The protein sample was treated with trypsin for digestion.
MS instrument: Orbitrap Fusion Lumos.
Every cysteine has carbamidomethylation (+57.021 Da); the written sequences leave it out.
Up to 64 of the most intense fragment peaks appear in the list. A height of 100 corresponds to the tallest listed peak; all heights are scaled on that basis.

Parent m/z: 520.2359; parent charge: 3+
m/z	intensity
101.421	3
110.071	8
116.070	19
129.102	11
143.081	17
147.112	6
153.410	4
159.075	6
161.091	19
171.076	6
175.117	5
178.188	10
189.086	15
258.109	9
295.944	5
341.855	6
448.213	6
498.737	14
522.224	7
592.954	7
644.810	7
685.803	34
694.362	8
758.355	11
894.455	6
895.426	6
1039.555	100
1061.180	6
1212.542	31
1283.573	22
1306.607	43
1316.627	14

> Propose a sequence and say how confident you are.
STSATDTHHVEM[+15.9949]AR, 99%

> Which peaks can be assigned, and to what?
y(1): 175.12
y(4): 522.22
y(6): 758.36
y(7): 895.43
y(7)++: 448.21
y(8)++: 498.74
y(10): 1212.54
y(11): 1283.57
y(12)++: 685.80
b(2): 189.09
y(6)-CH4SO: 694.36
y(12)-CH4SO: 1306.61
b(2)-H2O: 171.08
b(3)-H2O: 258.11
a(2): 161.09
int(SA): 159.08
H immonium: 110.07